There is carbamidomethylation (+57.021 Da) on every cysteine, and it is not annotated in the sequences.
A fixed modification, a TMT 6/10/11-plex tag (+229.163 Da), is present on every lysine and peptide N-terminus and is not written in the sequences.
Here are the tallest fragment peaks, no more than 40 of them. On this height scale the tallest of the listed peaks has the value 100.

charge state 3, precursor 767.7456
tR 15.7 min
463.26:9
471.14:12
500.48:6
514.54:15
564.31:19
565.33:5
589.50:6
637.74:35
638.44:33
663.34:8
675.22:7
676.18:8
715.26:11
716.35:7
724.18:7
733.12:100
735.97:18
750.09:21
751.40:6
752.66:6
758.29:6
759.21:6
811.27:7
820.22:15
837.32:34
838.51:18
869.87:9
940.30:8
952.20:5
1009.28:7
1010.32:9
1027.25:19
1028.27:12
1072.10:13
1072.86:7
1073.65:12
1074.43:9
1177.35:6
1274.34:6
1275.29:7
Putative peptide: SRQNPQSPPQDSSVTSK, very strong, 99%
Modified residues: only the fixed ones
Molecular formula: C90[13C]8H163N27[15N]2O34
Calculated mass: 2300.2126 Da
Bonds covered: 10 of 16
Organism: Homo sapiens
Residues the ladder does not order: S1-N4, P5-Q6, P9-Q10, S16-K17
Annotation: 463.26 [y2], 471.14 [b6(2+)], 514.54 [b7(2+)], 564.31 [y3], 565.33 [y3+i], 589.50 [y9(2+)], 637.74 [y10(2+)], 663.34 [y4], 675.22 [b10(2+)], 715.26 [b4], 733.12 [b11(2+)], 750.09 [y5], 820.22 [b13(2+) or y6-NH3], 837.32 [y6], 838.51 [y6+i], 869.87 [b14(2+)], 940.30 [b6], 952.20 [y7], 1009.28 [b7-H2O], 1010.32 [b7-NH3], 1027.25 [b7], 1028.27 [b7+i], 1177.35 [y9], 1274.34 [y10]

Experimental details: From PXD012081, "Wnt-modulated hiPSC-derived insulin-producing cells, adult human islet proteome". Organism of origin: Homo sapiens. Experimental condition: run type: fraction series; material: hiPSC-derived pancreatic endocrine cells and adult pancreatic islets (mixed in TMT pool); extract: basic pH reversed-phase peptide fraction. Digestion of the proteins employed trypsin. Instrument used: Orbitrap Fusion. Fragmentation used: CID. Fragment tolerance: 0.5 m/z.